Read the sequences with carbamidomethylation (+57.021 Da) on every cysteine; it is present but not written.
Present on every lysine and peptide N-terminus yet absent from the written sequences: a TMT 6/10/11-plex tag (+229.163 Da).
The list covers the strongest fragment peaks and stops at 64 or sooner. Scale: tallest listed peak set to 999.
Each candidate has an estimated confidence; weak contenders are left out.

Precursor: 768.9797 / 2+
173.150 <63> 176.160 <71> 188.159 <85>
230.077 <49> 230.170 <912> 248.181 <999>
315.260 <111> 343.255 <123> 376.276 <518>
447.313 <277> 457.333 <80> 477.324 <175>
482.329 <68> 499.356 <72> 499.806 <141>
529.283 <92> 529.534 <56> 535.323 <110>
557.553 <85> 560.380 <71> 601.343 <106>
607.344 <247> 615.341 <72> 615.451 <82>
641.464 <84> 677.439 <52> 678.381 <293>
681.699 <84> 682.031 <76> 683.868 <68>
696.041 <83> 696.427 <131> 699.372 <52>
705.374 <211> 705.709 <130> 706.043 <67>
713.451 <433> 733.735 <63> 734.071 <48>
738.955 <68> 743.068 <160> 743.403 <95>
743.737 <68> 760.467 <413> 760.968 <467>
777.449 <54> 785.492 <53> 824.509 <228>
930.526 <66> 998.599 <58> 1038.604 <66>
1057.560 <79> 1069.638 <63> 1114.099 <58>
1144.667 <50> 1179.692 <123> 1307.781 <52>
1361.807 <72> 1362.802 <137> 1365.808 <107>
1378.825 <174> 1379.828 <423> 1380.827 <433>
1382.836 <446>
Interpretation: IRVDFSITK
Assignment confidence: 0.99
Error: +0.5 ppm | Matched intensity: 37% | Protein match: Transformer-2 protein homolog beta (TRA2B, P62995) | Species: Homo sapiens | Observed mass: 1535.945 Da | Residues the ladder does not order: V3-D4, S6-I7
Fragment assignments:
y1+	376.28
y2+	477.32
y4+	677.44
y5+	824.51
y7+	1038.60
b1+	343.26
b2+	499.36
b4+	713.45
b2-NH3+	482.33
b4-NH3+	696.43
b6-NH3+	930.53
b8-NH3+	1144.67
a1+	315.26
prec-NH3++	760.47
cleaved tag	230.17
prec-NH3++ 13C	760.97

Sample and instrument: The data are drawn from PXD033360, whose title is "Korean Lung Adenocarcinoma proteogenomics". The sample analysed here came from Homo sapiens. Recorded for this sample: material: lung tissue; clinical group: never-smoker lung adenocarcinoma without EGFR or ALK alteration; extract: tryptic peptides, high-pH reversed-phase fraction, global proteome; fraction: 1. The peptides come from proteins digested with trypsin. Instrument = Q Exactive; fragmentation = HCD.